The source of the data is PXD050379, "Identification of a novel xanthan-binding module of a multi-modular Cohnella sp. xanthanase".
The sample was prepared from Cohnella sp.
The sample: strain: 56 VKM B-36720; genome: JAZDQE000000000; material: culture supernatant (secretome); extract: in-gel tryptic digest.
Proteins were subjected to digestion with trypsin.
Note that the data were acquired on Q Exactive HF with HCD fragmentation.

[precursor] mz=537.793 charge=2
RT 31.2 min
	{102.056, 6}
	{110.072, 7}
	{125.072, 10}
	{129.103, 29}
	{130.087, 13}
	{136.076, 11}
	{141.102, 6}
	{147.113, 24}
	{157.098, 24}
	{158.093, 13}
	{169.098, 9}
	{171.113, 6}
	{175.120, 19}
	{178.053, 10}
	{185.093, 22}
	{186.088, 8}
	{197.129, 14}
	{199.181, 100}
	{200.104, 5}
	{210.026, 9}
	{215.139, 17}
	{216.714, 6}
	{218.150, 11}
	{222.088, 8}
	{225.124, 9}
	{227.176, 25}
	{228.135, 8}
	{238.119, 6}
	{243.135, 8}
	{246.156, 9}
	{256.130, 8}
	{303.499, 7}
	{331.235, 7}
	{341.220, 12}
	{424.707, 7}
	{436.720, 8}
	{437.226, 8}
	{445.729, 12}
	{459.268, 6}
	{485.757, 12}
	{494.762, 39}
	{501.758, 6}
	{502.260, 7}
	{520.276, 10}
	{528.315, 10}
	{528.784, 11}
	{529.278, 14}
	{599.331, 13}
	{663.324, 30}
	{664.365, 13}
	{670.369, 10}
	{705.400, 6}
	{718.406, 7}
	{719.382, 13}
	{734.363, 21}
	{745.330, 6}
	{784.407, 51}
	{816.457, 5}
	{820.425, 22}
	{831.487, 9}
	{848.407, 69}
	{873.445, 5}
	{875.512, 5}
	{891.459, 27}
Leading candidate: LINAGM[Oxidation]NVAR
Estimated confidence: 0.99
Cleavages seen: 6 of 9; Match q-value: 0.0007
Ion assignments:
158.093,y1-NH3
175.120,y1
199.181,a2
227.176,b2
246.156,y2
341.220,b3
424.707,y8++
459.268,y4
528.784,prec-H2O++
529.278,prec-NH3++
599.331,y6-CH4SO
663.324,y6
670.369,y7-CH4SO
734.363,y7
784.407,y8-CH4SO
848.407,y8